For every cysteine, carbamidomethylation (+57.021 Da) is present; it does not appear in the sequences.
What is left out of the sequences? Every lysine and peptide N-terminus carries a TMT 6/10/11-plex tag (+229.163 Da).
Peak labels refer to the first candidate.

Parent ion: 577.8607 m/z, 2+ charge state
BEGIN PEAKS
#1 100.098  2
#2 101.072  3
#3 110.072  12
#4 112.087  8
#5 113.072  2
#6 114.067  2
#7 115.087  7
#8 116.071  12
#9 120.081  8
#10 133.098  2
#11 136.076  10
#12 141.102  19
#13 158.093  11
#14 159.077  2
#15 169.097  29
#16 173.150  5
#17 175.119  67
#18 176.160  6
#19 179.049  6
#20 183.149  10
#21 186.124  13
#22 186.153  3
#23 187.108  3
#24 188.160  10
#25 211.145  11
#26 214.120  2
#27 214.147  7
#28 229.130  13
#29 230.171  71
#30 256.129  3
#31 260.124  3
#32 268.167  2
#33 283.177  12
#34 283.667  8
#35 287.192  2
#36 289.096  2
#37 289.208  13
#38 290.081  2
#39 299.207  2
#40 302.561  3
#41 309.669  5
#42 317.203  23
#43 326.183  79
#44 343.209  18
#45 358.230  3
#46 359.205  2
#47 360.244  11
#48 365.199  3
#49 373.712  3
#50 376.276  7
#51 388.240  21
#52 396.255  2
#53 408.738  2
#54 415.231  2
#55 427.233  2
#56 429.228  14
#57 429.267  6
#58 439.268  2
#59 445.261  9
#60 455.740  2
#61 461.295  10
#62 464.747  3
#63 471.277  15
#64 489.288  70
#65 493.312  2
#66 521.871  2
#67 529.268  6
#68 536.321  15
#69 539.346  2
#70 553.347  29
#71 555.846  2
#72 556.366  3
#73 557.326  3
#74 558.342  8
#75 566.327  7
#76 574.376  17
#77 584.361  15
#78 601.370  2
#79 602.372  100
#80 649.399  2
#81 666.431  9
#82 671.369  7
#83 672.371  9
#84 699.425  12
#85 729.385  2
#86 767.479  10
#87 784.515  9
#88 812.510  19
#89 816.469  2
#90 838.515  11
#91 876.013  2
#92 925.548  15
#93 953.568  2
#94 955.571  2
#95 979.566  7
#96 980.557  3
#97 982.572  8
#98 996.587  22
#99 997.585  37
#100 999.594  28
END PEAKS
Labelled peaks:
imm R-NH3 112.087
int. PA-CO 141.102
y1-NH3 158.093
int. PA 169.097
y1 175.119
int. LP-CO 183.149
int. LP 211.145
y2-NH3 229.130
cleaved tag 230.171
a1 289.208
b1 317.203
y3-NH3 326.183
y3 343.209
a2 360.244
b2 388.240
y4-NH3 439.268
a3 461.295
b3-H2O 471.277
b3 489.288
y5-NH3 536.321
y5 553.347
a4 574.376
b4-H2O 584.361
b4 602.372
y6-NH3 649.399
y6 666.431
b5 699.425
y7 767.479
a6 784.515
b6 812.510
y8 838.515
Candidate sequences:
1. SATLPLPAR | 99%
Theoretical neutral mass: 1153.7022 Da | Intensity explained: 65% | Backbone bonds with an ion: 7 of 8 | Protein: Sorbin and SH3 domain-containing protein 1 (Sorbs1, Q62417) | Protein positions: 284-292 | Protein's organism: Mus musculus | Measured neutral mass: 1153.707 Da | Stretches of unproven order: P7-A8

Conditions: The sample was prepared from Mus musculus. Proteomics of mouse muscle with chronic mTORC1 stimulation through muscle-specific Tsc1 deletion, with or without PKB/Akt stimulation, compared with controls. The study tests how mTORC1 drives ubiquitin-proteasome system stimulation and muscle atrophy. The sample: material: skeletal muscle. The proteins had been digested by trypsin. The mass spectrometer used for acquisition was Q Exactive HF.